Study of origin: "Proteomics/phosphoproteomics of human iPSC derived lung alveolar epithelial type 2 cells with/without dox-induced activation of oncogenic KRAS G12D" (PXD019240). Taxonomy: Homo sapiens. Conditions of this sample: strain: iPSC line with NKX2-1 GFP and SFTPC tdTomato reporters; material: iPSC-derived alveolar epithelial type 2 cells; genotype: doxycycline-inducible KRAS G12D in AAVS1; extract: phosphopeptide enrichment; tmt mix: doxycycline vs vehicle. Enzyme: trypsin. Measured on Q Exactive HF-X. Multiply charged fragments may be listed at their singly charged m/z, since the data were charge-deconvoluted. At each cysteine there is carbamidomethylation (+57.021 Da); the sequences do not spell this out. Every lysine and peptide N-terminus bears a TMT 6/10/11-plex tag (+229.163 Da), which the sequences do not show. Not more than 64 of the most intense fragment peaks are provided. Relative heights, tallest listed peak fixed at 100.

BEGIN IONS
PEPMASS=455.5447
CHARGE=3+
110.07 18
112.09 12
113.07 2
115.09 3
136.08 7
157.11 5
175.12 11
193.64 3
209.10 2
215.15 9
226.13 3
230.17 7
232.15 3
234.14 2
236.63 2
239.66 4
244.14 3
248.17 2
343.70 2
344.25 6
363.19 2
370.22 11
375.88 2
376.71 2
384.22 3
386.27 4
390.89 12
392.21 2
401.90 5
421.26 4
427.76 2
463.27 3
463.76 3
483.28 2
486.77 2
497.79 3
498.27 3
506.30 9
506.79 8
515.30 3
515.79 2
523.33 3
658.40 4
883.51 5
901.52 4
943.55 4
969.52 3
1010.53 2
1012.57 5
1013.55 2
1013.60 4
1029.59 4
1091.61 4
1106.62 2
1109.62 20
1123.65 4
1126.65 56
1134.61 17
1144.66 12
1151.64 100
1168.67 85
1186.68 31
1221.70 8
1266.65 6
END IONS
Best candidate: RHYT[+79.9663]RS[+79.9663]R, strong
Mods: phosphorylation on T4 and phosphorylation on S6
Chemical formula: C48[13C]4H88N19[15N]O19P2
Calculated mass: 1363.6114 Da
Mass error: +0.6 ppm
Bond coverage: 4 of 6
Species: Homo sapiens
Explained peaks:
m/z 110.07: immonium H
m/z 112.09: immonium R-17
m/z 136.08: immonium Y
m/z 157.11: y1-18
m/z 175.12: y1
m/z 193.64: b1(2+)
m/z 230.17: cleaved tag
m/z 244.14: y2-98
m/z 343.70: b3(2+)
m/z 386.27: b1
m/z 463.27: b5-98(2+)
m/z 506.30: b2-17
m/z 523.33: b2
m/z 658.40: a3